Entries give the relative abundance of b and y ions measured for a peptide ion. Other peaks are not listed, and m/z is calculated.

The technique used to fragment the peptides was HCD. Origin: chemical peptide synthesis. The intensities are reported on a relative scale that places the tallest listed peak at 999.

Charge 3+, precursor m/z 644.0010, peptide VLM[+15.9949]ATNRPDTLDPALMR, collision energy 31
175.119 235 y(1)
213.160 341 b(2)
294.170 106 y(5)²⁺
306.159 33 y(2)
351.684 10 y(6)²⁺
360.195 106 b(3)
401.716 7 b(7)²⁺
408.226 2 y(7)²⁺
419.243 18 y(3)
431.232 66 b(4)
516.263 4 y(9)²⁺
558.279 27 b(10)²⁺
564.790 36 y(10)²⁺
587.333 999 y(5)
642.840 15 y(11)²⁺
699.862 81 y(12)²⁺
702.360 48 y(6)
750.385 141 y(13)²⁺
785.904 582 y(14)²⁺
802.424 17 b(7)
815.444 25 y(7)
859.422 678 y(15)²⁺
915.964 77 y(16)²⁺
1115.551 3 b(10)
1128.572 69 y(10)
1343.662 5 b(12)
1499.763 9 y(13)

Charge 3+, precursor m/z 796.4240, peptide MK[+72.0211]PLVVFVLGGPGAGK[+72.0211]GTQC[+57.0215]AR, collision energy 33
175.119 282 y(1)
246.156 86 y(2)
332.164 359 b(2)
370.722 87 b(6)²⁺
429.217 73 b(3)
444.257 229 b(7)²⁺
493.791 202 b(8)²⁺
616.296 999 y(12)²⁺
641.369 191 b(5)
644.807 156 y(13)²⁺
692.314 181 y(6)
740.438 527 b(6)
848.479 100 b(16)²⁺
887.506 672 b(7)
949.452 121 y(8)
986.574 187 b(8)
1077.511 260 y(10)
1231.585 599 y(12)
1288.606 307 y(13)

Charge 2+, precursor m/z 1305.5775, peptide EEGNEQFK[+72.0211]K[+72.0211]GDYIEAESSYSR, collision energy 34
175.119 144 y(1)
259.092 105 b(2)
262.151 149 y(2)
425.214 155 y(3)
430.157 108 b(4)
512.246 222 y(4)
599.278 469 y(5)
728.321 304 y(6)
799.358 401 y(7)
928.401 390 y(8)
1041.485 232 y(9)
1204.548 436 y(10)
1319.575 152 y(11)
1376.596 999 y(12)
1576.713 387 y(13)
1776.829 137 y(14)

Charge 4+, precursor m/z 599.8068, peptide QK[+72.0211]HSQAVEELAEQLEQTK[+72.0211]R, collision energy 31
175.119 298 y(1)
238.645 13 y(3)²⁺
302.674 33 y(4)²⁺
341.169 77 b(5)²⁺
367.196 13 y(5)²⁺
370.512 11 b(9)³⁺
375.235 135 y(2)
376.688 135 b(6)²⁺
408.207 10 b(10)³⁺
423.738 54 y(6)²⁺
426.222 109 b(7)²⁺
431.886 13 b(11)³⁺
466.241 26 b(3)
474.900 3 b(12)³⁺
476.283 278 y(3)
487.767 11 y(7)²⁺
490.743 159 b(8)²⁺
552.288 14 y(8)²⁺
553.273 47 b(4)
555.265 999 b(9)²⁺
587.807 8 y(9)²⁺
604.341 582 y(4)
611.807 390 b(10)²⁺
615.318 7 y(15)³⁺
647.325 190 b(11)²⁺
681.331 42 b(5)
711.847 54 b(12)²⁺
733.384 785 y(5)
741.369 3 b(18)³⁺
752.369 143 b(6)
775.876 35 b(13)²⁺
832.418 3 b(14)²⁺
846.468 417 y(6)
851.437 144 b(7)
922.473 6 y(15)²⁺
974.527 104 y(7)
980.480 62 b(8)
1011.492 1 b(17)²⁺
1034.519 1 y(17)²⁺
1103.569 40 y(8)
1109.522 84 b(9)
1174.606 13 y(9)
1222.606 35 b(10)
1293.643 10 b(11)
1422.686 6 b(12)
1792.871 1 b(15)

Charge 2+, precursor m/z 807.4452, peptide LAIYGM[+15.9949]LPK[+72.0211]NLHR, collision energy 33
175.119 326 y(1)
185.128 335 b(2)
298.213 174 b(3)
312.178 110 y(2)
418.741 77 y(6)²⁺
425.262 61 y(3)
577.311 58 y(9)²⁺
658.843 73 y(10)²⁺
665.333 67 b(6)
836.474 999 y(6)
949.558 260 y(7)
1153.615 286 y(9)
1316.678 126 y(10)

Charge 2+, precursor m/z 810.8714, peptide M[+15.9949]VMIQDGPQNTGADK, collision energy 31
147.113 65 y(1)
247.111 624 b(2)
262.140 107 y(2)
333.177 25 y(3)
367.177 12 y(7)²⁺
378.152 999 b(3)
390.198 167 y(4)
444.215 42 y(9)²⁺
491.236 166 b(4)
491.246 166 y(5)
565.757 75 y(11)²⁺
605.289 115 y(6)
619.294 23 b(5)
622.299 27 y(12)²⁺
687.820 15 y(13)²⁺
733.348 18 y(7)
734.321 75 b(6)
791.343 7 b(7)
830.400 76 y(8)
887.422 438 y(9)
1002.449 298 y(10)
1130.497 178 b(10)
1130.507 178 y(11)
1231.545 20 b(11)
1243.591 238 y(12)
1359.603 4 b(13)
1374.632 130 y(13)
1473.700 7 y(14)

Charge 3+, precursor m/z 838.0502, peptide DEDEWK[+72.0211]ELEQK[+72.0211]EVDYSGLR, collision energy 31
175.119 838 y(1)
245.077 279 b(2)
288.203 24 y(2)
345.224 68 y(3)
360.104 308 b(3)
432.257 96 y(4)
489.146 243 b(4)
569.791 110 y(9)²⁺
595.320 526 y(5)
698.341 120 y(11)²⁺
710.347 404 y(6)
809.415 999 y(7)
819.404 114 y(13)²⁺
875.342 182 b(6)
938.458 686 y(8)
1004.384 76 b(7)
1138.574 234 y(9)
1246.511 147 b(9)
1266.632 49 y(10)
1374.570 98 b(10)

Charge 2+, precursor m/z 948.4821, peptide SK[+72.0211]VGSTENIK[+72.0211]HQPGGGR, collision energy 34
175.119 191 y(1)
288.155 654 b(2)
289.162 204 y(3)
387.224 149 b(3)
443.236 999 y(5)
444.245 158 b(4)
571.295 250 y(6)
708.354 257 y(7)
755.374 76 y(14)²⁺
804.908 140 y(15)²⁺
904.966 78 y(16)²⁺
908.470 452 y(8)
1021.554 121 y(9)
1135.597 185 y(10)
1264.639 162 y(11)
1365.687 110 y(12)
1452.719 90 y(13)
1453.728 185 b(12)
1509.740 466 y(14)
1608.809 178 y(15)

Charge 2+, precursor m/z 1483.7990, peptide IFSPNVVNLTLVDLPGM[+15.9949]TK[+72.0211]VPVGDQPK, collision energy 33
244.166 82 y(2)
372.224 47 y(3)
487.251 55 y(4)
544.273 114 y(5)
658.356 96 b(6)
740.394 999 y(7)
757.424 66 b(7)
839.462 140 y(8)
1441.736 251 y(13)
1554.820 95 y(14)
1669.847 68 y(15)
1768.915 55 y(16)

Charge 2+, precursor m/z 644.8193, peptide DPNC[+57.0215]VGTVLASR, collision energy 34
175.119 999 y(1)
213.087 285 b(2)
262.151 81 y(2)
327.130 125 b(3)
333.188 133 y(3)
446.272 155 y(4)
487.161 94 b(4)
545.341 85 y(5)
703.410 719 y(7)
802.478 277 y(8)
962.509 132 y(9)

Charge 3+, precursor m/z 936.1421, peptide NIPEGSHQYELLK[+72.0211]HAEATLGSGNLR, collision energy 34
175.119 436 y(1)
228.134 217 b(2)
288.203 99 y(2)
459.267 78 y(4)
546.299 98 y(5)
603.321 514 y(6)
613.318 324 y(12)²⁺
713.376 78 y(13)²⁺
716.405 235 y(7)
817.453 398 y(8)
826.460 69 y(15)²⁺
863.401 61 b(8)
888.490 631 y(9)
895.447 64 b(15)²⁺
972.513 130 y(17)²⁺
1017.532 863 y(10)
1036.542 68 y(18)²⁺
1088.569 999 y(11)
1105.072 125 y(19)²⁺
1177.098 73 y(21)²⁺
1225.628 755 y(12)
1241.620 82 y(22)²⁺
1268.591 111 b(11)
1290.146 404 y(23)²⁺
1381.675 79 b(12)
1425.745 303 y(13)
1538.828 133 y(14)
1651.913 83 y(15)

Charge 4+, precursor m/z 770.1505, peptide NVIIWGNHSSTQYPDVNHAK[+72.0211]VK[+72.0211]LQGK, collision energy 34
147.113 89 y(1)
204.134 352 y(2)
214.119 999 b(2)
327.203 539 b(3)
332.193 166 y(3)
440.287 64 b(4)
445.277 163 y(4)
526.626 29 y(13)³⁺
576.840 128 y(9)²⁺
633.862 61 y(10)²⁺
645.393 128 y(5)
683.388 170 b(6)
683.396 170 y(11)²⁺
740.910 37 y(12)²⁺
744.461 125 y(6)
761.057 40 y(19)³⁺
789.436 439 y(13)²⁺
799.072 50 y(20)³⁺
818.079 99 y(21)³⁺
870.968 131 y(14)²⁺
880.105 300 y(22)³⁺
917.800 254 y(23)³⁺
934.489 37 b(8)
944.578 181 y(7)
955.495 195 y(24)³⁺
1015.615 240 y(8)
1029.037 74 y(17)²⁺
1072.553 197 y(18)²⁺
1141.082 51 y(19)²⁺
1152.674 103 y(9)
1209.601 38 b(11)
1266.716 89 y(10)
1319.654 67 y(22)²⁺
1365.785 44 y(11)
1500.723 49 b(13)
1577.865 152 y(13)